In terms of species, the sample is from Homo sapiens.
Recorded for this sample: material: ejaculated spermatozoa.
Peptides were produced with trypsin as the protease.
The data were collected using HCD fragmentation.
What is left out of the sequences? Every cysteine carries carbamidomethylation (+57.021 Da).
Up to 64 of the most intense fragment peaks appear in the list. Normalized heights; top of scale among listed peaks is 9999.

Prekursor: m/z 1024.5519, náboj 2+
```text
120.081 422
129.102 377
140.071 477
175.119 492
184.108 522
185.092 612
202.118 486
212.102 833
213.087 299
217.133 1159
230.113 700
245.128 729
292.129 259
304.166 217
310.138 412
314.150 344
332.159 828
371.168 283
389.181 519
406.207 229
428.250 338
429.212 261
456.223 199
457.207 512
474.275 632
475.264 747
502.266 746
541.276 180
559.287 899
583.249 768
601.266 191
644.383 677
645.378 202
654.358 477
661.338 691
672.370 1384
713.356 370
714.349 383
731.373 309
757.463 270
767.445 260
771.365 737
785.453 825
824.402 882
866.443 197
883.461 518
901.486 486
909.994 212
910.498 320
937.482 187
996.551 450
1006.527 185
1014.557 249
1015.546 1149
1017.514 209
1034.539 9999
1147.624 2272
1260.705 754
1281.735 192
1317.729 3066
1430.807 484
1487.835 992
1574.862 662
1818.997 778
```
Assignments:
y1 +R: 175.119
y4 +SNV: 475.264
y5 +W: 661.338
y6 +Y: 824.402
y7 +I: 937.482
y8 +P: 1034.539
y9 +I: 1147.624
y10 +L: 1260.705
y11 +G: 1317.729
y12 +L: 1430.807
y13 +G: 1487.835
y14 +S: 1574.862
y16 +PF: 1818.997
y16(2+): 909.994
b2 +QT: 230.113
b7: 731.373
b9 +GL: 901.486
b10 +I: 1014.557
y8-NH3: 1017.514
b2-H2O: 212.102
b2-NH3: 213.087
b3-NH3: 310.138
b4-H2O: 456.223
b4-NH3: 457.207
b6-NH3: 601.266
b7-H2O: 713.356
b7-NH3: 714.349
b8-NH3: 771.365
b9-H2O: 883.461
b10-H2O: 996.551
a2: 202.118
prec-H2O(2+): 1015.546
internal-PF-CO: 217.133
internal-PF: 245.128
internal-FSG: 292.129
internal-PFS-H2O: 314.150
internal-PFS: 332.159
internal-PFSG: 389.181
internal-PFSGL: 502.266
internal-PFSGLG: 559.287
imm(F): 120.081
y16(2+) iso1: 910.498
Assignment: QTPFSGLGLIPIYWSNVR (very high)
Mods: none
Elemental formula: C97H146N24O25
Monoisotopic mass: 2047.0891 Da
Matched intensity: 79%
Bond coverage: 13 of 17
Species: Homo sapiens
Precursor neutral mass: 2047.089 Da
Residues whose order the peaks leave open: Q1-T2, P3-F4, S15-V17